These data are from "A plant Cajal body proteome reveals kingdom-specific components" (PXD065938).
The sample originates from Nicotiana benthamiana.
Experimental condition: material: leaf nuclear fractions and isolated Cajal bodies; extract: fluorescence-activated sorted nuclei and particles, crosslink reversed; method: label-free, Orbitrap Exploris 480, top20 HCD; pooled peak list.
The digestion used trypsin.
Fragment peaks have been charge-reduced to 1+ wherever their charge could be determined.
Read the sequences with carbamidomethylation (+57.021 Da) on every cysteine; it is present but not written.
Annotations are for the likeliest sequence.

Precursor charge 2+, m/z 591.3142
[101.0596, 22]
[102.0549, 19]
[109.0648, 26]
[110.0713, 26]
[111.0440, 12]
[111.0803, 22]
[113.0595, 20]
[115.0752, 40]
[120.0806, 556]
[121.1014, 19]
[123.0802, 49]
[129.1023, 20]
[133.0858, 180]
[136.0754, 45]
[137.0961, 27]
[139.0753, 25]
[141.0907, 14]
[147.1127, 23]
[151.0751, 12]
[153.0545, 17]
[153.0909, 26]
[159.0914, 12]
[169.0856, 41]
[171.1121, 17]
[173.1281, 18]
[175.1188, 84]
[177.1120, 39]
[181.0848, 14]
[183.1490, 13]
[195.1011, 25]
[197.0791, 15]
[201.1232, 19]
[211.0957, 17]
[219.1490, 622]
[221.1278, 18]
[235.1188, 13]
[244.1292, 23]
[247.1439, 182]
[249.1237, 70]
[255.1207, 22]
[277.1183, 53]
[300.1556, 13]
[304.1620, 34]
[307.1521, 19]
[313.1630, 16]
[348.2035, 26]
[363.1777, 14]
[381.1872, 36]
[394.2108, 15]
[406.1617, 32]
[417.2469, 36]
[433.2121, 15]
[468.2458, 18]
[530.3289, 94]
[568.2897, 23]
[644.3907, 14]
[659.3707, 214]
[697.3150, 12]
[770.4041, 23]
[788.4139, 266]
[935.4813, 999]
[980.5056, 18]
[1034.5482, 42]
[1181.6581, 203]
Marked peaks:
mz,ion
102.0549,immonium E
120.0806,immonium F
175.1188,y1
219.1490,a2
247.1439,b2
249.1237,int FE-CO
277.1183,int FE
304.1620,y2
394.2108,b3
406.1617,int FEE
417.2469,y3
468.2458,y7 2+
530.3289,y4
659.3707,y5
770.4041,y6-H2O
788.4139,y6
935.4813,y7
1034.5482,y8
Hits: {"FVFEELLER": "near certain, 99%"}
Mods: none | Precursor error: +0.9 ppm | Share of listed intensity explained: 71% | Bond coverage: 8 of 8 | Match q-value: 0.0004 | Residues the ladder does not order: none